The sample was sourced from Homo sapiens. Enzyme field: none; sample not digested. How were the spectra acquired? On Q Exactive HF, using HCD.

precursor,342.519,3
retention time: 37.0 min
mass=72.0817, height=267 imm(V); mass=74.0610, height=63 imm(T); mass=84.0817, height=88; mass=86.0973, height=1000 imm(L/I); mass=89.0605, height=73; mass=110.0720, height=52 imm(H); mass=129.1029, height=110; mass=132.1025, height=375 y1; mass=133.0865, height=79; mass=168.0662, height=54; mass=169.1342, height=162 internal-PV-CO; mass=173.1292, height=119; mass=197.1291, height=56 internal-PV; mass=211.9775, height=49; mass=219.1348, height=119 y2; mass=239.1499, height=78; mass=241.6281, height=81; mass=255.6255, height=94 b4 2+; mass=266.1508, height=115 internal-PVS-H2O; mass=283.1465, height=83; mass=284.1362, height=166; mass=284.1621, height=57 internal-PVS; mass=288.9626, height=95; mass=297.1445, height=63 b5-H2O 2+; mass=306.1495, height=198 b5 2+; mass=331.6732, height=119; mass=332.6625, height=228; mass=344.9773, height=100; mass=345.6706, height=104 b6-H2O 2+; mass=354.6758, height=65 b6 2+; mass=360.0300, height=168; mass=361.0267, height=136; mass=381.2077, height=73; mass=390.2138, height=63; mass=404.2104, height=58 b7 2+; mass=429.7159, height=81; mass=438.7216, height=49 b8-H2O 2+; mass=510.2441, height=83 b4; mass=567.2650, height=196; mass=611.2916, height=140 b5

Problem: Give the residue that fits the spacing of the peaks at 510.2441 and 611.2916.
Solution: A residue mass of 101.0477, that of threonine (T), matches the observed gap of 101.0475.

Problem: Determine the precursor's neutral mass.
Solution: Mass (neutral) 1024.535 Da, computed as (m/z − 1.00728) × 3.

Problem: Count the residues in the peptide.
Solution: 9 residues.

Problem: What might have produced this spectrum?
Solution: RESHTPVSI - firm

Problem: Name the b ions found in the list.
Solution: b4, b5, b6 and b7.

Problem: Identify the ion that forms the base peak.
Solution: That peak, m/z 86.0973, is imm(L/I): the immonium ion of leucine or isoleucine.

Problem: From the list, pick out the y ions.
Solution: y1 and y2.

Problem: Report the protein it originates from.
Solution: Nucleosome-remodeling factor subunit BPTF (BPTF, Q12830), residues 735 to 743.